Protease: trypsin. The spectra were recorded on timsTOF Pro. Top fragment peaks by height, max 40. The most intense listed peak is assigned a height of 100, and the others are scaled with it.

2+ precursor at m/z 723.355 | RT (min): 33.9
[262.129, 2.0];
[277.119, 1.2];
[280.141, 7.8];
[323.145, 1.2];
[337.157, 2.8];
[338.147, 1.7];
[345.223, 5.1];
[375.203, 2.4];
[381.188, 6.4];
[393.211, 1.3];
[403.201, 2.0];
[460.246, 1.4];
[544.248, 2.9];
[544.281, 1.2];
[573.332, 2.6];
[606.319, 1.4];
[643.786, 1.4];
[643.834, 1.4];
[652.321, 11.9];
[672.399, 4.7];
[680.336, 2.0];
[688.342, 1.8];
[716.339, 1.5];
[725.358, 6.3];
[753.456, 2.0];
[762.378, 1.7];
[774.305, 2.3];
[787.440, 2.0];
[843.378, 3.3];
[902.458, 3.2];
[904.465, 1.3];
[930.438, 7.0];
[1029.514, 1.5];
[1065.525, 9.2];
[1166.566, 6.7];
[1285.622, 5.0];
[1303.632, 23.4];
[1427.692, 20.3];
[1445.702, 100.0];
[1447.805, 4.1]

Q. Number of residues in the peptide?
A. Length: 13 residues.

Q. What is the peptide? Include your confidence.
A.
1) AAHTYDDVLDGLR, probability 99%

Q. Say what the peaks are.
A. b3-H2O at 262.129 | b3 at 280.141 | y3 at 345.223 | b4 at 381.188 | y4 at 460.246 | b5 at 544.248 | y5 at 573.332 | y11^2+ at 652.321 | y6 at 672.399 | b7 at 774.305 | y7 at 787.440 | y8 at 902.458 | y9 at 1065.525 | y10 at 1166.566 | y11-H2O at 1285.622 | y11 at 1303.632 | parent at 1445.702